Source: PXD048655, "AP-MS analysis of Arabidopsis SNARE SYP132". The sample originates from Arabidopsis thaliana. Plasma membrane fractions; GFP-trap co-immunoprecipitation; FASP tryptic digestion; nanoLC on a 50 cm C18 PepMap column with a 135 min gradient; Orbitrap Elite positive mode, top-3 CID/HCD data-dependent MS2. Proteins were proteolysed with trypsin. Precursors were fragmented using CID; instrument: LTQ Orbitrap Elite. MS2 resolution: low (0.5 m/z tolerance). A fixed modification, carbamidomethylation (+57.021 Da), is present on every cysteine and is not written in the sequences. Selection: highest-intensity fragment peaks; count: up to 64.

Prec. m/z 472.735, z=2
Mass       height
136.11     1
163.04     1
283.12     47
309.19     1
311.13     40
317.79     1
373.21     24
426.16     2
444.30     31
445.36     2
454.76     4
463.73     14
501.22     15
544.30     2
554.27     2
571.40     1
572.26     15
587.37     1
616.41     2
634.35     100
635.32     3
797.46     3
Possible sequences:
1. FYW[Trp->Kynurenin]APTR 0.90
Precursor neutral mass: 943.455 Da
Peaks accounted for: 136.11: immonium Y, 283.12: a2, 311.13: b2, 373.21: y3, 426.16: y4-H2O, 444.30: y4, 445.36: y4+i, 463.73: precursor-H2O^2, 501.22: b3, 554.27: b4-H2O, 572.26: b4, 616.41: y5-H2O, 634.35: y5, 635.32: y5+i, 797.46: y6